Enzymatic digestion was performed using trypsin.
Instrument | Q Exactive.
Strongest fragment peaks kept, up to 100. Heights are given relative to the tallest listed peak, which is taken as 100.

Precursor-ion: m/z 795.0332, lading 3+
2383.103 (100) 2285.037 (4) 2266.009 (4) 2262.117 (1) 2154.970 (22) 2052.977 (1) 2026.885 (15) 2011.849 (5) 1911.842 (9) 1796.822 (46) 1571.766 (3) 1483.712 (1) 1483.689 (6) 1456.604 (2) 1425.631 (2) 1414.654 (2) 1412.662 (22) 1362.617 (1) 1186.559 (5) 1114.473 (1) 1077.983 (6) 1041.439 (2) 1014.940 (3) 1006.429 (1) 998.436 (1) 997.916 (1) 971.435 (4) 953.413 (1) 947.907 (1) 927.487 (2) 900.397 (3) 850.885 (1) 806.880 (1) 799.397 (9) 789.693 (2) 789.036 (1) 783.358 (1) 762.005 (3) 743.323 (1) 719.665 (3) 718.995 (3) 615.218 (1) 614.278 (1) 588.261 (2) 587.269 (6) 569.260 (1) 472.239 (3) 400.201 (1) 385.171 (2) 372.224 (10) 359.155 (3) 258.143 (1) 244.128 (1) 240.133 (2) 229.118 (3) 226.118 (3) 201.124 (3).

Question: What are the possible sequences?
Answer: VEKDDPSEAPESGDKPDSQPQK (firm)

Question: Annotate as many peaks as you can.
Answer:
1796.822 → y(17)
1412.662 → y(13)
2154.970 → y(20)
2026.885 → y(19)
372.224 → y(3)
1911.842 → y(18)
799.397 → y(7)
1077.983 → y(20)^2
587.269 → b(5)
1186.559 → y(11)
2011.849 → b(19)
971.435 → b(9)
2266.009 → y(21)-18
718.995 → y(20)^3
229.118 → b(2)
201.124 → a(2)
472.239 → b(4)
359.155 → KDD internal
900.397 → b(8)
762.005 → y(21)^3
226.118 → QP internal
385.171 → PSEA internal
927.487 → y(8)
1456.604 → b(14)
1006.429 → b(19)^2
953.413 → b(9)-18
244.128 → KD internal
569.260 → b(5)-18
614.278 → PESGDK internal
789.036 → prec-18^3
1483.712 → y(14)
947.907 → y(18)-17^2
400.201 → y(7)^2
997.916 → b(19)-17^2
806.880 → y(15)^2
258.143 → y(2)-17